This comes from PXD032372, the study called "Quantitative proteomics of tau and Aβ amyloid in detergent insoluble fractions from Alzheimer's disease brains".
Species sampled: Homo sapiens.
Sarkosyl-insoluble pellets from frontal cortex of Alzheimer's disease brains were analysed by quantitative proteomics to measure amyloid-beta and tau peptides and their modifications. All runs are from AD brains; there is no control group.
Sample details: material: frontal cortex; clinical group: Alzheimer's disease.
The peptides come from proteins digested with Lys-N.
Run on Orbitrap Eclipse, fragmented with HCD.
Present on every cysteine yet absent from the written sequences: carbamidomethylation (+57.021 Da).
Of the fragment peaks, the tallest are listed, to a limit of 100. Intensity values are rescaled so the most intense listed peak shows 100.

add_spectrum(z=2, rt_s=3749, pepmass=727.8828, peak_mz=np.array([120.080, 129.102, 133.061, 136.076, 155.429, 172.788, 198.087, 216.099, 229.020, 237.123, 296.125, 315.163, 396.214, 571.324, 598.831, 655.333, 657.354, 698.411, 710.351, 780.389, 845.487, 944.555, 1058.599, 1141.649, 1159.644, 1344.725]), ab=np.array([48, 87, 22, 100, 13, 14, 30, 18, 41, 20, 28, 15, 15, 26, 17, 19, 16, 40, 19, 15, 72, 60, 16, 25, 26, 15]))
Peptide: KLQAGTVFVNTYN (0.99)
Modified residues: none | Elemental formula: C66H103N17O20 | Monoisotopic mass: 1453.7565 Da | Bonds covered: 5 of 12 | Protein: Cytosolic 10-formyltetrahydrofolate dehydrogenase (ALDH1L1, O75891) | Position in protein: 852-864
Peak assignments: 133.061 -> y1; 296.125 -> y2; 845.487 -> b8; 944.555 -> b9; 1058.599 -> b10; 1159.644 -> b11; 571.324 -> b11-18(2+); 198.087 -> NT-18 internal; 216.099 -> NT internal; 315.163 -> VNT internal; 120.080 -> Imm-F; 136.076 -> Imm-Y